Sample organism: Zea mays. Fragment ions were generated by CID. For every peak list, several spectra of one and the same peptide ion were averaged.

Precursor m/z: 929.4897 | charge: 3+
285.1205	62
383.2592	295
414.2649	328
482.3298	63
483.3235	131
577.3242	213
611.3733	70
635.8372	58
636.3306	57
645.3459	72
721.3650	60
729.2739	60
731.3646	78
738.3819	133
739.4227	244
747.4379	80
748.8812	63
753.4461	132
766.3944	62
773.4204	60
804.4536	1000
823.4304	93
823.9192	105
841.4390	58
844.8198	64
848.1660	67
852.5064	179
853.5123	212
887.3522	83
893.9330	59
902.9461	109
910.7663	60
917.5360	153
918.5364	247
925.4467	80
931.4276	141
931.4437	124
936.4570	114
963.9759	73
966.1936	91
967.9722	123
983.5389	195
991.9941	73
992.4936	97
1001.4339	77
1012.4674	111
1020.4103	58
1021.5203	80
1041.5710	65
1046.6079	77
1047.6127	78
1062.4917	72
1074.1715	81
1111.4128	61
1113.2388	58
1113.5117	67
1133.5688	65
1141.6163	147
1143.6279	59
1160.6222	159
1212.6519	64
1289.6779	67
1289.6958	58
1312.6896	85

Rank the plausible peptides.
#1 AVLVVEQIMGTGGGWQDQIGGLYPGIK: confident, 99%

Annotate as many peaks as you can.
383.26 = b4; 414.26 = y4; 482.33 = b5; 577.32 = y5; 611.37 = b6; 635.84 = y12-18^2; 636.33 = y12-17^2; 739.42 = b7; 747.44 = y7; 766.39 = y14^2; 804.45 = y8; 823.43 = y16^2; 823.92 = y16^2 13C; 852.51 = b8; 893.93 = y18-17^2; 917.54 = y9; 967.97 = y19^2; 983.54 = b9; 1141.62 = b11; 1143.63 = y11-17; 1160.62 = y11; 1312.69 = b14

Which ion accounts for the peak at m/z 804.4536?
At m/z 804.4536: y8, corresponding to the last 8 residues (GGLYPGIK), charge 1+.

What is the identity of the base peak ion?
The peak at m/z 804.4536 is the ion y8, which here means the last 8 residues (GGLYPGIK), charge 1+.

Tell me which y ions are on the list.
y4, y5, y7, y8, y9, y11, y14, y16 and y19.

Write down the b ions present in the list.
b4, b5, b6, b7, b8, b9, b11 and b14.